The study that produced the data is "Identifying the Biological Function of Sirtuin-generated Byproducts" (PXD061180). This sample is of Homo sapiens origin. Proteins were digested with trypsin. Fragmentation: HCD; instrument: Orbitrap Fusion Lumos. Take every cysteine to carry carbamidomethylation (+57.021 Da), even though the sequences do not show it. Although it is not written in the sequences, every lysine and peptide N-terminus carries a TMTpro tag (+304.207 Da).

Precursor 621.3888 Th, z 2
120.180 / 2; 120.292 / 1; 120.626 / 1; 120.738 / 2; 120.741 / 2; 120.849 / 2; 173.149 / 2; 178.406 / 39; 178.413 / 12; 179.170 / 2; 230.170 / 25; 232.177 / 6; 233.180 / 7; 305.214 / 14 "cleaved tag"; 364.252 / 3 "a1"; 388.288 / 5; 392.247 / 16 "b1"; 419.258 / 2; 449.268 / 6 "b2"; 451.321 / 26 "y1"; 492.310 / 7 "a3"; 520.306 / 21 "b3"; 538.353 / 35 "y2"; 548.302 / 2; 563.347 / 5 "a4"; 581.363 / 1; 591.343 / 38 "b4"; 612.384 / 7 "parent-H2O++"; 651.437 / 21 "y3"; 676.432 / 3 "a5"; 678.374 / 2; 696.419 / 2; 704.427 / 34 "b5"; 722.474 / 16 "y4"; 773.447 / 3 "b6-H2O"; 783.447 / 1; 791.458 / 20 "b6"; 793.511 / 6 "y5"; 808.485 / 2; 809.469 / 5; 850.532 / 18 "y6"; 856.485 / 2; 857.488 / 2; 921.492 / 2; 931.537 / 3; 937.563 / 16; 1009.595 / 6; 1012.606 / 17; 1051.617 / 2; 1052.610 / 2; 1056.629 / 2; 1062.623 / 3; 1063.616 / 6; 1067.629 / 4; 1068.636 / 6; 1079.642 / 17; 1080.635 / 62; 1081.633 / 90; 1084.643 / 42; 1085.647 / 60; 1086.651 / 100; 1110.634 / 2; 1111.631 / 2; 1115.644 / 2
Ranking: {"SGAALSK": "99%"}
Modified residues: only the fixed ones; Molecular formula: C42[13C]14H98N10[15N]4O16; Theoretical neutral mass: 1240.7636 Da; Intensity explained: 34%; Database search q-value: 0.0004; Source protein: Poly [ADP-ribose] polymerase 1 (PARP1, P09874); Protein positions: 499-505; Species: Homo sapiens